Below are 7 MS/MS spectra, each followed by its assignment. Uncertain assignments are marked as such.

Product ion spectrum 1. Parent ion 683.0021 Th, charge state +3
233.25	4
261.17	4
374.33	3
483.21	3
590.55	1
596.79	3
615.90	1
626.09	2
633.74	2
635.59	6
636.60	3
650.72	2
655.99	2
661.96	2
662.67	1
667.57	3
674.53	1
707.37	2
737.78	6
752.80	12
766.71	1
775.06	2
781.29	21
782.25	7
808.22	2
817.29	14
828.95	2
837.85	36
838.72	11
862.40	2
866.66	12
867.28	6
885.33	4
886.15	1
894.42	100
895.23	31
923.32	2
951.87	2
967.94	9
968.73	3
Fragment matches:
y5 635.59
y12^2 781.29
y13^2 +L 837.85
y15^2 +FI 967.94
b2 +LF 261.17
b3 +I 374.33
a2 233.25
y5 13C 636.60
Peptide: LFILSYHDEFM[Oxidation]PYLDK [fairly high]
Theoretical neutral mass: 2045.9809 Da; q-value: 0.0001

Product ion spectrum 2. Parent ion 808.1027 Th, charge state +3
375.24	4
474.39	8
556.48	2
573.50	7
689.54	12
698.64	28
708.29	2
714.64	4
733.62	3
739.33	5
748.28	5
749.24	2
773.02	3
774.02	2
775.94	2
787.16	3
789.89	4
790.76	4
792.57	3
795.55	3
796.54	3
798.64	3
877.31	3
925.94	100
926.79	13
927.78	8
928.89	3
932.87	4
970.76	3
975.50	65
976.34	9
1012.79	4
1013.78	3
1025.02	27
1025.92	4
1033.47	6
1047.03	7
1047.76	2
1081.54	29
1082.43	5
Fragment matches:
y16^2 877.31
y17^2 +P 925.94
y18^2 +V 975.50
y19^2 +V 1025.02
b3 +NM[Oxidation]L 375.24
b4 +V 474.39
b5 +V 573.50
b15^2 773.02
b11 or y20^2 1081.54
Peptide: NM[Oxidation]LVVPPGSGIVHQVNLEYLAR [fairly high]
Theoretical neutral mass: 2421.2839 Da; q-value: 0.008

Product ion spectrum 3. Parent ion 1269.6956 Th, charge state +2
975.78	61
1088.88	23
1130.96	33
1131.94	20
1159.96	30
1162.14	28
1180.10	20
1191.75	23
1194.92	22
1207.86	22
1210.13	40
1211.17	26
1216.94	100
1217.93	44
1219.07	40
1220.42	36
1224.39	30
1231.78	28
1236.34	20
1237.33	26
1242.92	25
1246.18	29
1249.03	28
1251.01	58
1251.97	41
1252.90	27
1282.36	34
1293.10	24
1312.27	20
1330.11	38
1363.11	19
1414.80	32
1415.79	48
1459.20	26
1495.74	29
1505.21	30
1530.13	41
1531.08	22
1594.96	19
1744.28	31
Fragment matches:
y9 975.78
y10 +I 1088.88
y11 +A 1159.96
y12 +G 1216.94
y13 +I 1330.11
y14 +E 1459.20
y15 +A 1530.13
y17 +TL 1744.28
y12 13C 1217.93
y15 13C 1531.08
Peptide: QDLPELVTLAEIGAINLSSAVTQR [fairly high]
Theoretical neutral mass: 2537.3701 Da; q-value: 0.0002; Protein match: Enoyl reductase (ER) domain-containing protein (SELMODRAFT_167345, D8R2M0)

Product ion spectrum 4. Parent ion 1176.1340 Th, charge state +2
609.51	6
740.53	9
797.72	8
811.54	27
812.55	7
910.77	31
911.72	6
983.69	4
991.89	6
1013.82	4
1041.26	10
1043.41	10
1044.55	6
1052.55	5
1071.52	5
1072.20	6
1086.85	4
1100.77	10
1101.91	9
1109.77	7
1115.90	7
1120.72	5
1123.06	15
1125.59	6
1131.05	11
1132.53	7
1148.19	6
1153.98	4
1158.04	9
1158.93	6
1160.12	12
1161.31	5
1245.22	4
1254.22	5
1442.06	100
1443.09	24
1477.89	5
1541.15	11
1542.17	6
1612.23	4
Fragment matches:
y10 1100.77
y13 +PML 1442.06
y14 +V 1541.15
y15 +A 1612.23
b6 609.51
b7 +M 740.53
b8 +A 811.54
b9 +V 910.77
b11-H2O 1120.72
b8 13C 812.55
b9 13C 911.72
y13 13C 1443.09
y14 13C 1542.17
Peptide: [Acetyl]-ASPVVLMAVPMLPDLELALDSK [low]

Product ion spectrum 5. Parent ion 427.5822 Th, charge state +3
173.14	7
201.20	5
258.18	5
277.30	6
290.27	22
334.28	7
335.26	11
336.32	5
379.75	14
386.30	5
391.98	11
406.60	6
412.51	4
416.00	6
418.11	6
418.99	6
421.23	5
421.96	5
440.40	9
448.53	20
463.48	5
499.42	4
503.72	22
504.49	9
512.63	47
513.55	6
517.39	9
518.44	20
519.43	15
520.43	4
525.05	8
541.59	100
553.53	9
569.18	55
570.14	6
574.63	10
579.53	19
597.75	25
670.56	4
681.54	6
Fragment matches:
y4 517.39
y8^2 448.53
b5 386.30
b8^2 +PPS 334.28
y4-H2O 499.42
Peptide: IGAGSPPSPTKIR [low]

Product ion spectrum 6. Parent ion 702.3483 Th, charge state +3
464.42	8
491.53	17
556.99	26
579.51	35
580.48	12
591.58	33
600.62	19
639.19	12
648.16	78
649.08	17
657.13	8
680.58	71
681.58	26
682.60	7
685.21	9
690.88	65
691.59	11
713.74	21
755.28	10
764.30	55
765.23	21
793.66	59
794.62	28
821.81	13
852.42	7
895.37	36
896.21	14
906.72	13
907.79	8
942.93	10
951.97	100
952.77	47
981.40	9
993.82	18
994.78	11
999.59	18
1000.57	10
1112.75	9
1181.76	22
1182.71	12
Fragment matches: no ion series assigned
Peptide: no reliable match

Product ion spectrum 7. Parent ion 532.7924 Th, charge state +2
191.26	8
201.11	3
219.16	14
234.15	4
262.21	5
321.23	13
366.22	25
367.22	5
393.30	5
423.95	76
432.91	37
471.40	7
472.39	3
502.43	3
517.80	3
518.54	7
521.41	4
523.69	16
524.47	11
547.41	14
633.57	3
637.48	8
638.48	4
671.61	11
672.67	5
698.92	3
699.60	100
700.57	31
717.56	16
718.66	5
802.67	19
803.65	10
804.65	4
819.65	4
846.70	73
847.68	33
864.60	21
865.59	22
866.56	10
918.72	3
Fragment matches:
y6 699.60
y7 +F 846.70
y7^2 423.95
b2 +AF 219.16
b3 +F 366.22
b7 819.65
b8 +V 918.72
y4-H2O 471.40
b2-H2O 201.11
b7-NH3 802.67
a2 191.26
prec-H2O^2 523.69
b3 13C 367.22
y6 13C 700.57
b7-NH3 13C 803.65
y7 13C 847.68
Peptide: AFFPLNEVK [very low]

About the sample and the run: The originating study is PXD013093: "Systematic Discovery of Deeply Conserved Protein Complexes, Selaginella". Material from Selaginella moellendorffii was analysed. Enzymatic digestion was performed using trypsin. Instrument of acquisition: Orbitrap Fusion Lumos. Expect fragment mass errors of up to 0.5 m/z.